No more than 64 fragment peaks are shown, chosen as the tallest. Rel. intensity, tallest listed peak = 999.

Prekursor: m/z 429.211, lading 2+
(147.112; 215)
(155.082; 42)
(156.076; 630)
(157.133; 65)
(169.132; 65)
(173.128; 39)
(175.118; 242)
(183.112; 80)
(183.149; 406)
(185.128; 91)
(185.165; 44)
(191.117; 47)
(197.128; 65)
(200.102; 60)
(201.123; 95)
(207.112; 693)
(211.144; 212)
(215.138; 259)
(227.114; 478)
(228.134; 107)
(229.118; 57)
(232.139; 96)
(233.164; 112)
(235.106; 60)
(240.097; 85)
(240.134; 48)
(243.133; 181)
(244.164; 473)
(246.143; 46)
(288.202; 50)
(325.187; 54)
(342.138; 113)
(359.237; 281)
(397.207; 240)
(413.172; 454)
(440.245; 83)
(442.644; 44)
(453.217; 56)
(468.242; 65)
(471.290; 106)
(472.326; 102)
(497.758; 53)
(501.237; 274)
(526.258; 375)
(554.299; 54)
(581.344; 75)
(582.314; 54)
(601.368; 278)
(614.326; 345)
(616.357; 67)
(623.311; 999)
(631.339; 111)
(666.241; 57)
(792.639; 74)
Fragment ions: y(1) = 156.076, y(2) = 227.114, y(3) = 342.138, y(4) = 413.172, y(5) = 526.258, y(6) = 623.311, b(2) = 235.106, a(2) = 207.112, internal PLAD = 397.207, internal PLADA = 468.242
First choice: AYPLADAH, 99%
Modified residues: none
Chemical formula: C39H56N10O12
Explained intensity: 43%
Cleavages seen: 6 of 7
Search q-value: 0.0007
From protein: NHP2-like protein 1 (SNU13, P55769)
Position in protein: 10-17
Precursor neutral mass: 856.407 Da
Cleavage: one end was not made by the enzyme

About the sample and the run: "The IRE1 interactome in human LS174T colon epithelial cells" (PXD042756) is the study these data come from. The analysed material came from Homo sapiens. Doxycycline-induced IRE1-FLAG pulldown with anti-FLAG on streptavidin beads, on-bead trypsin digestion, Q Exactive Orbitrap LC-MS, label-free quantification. The proteins had been digested by trypsin. The experiment used Q Exactive as its mass spectrometer. The software merged each recognised isotope cluster into one peak at charge 1.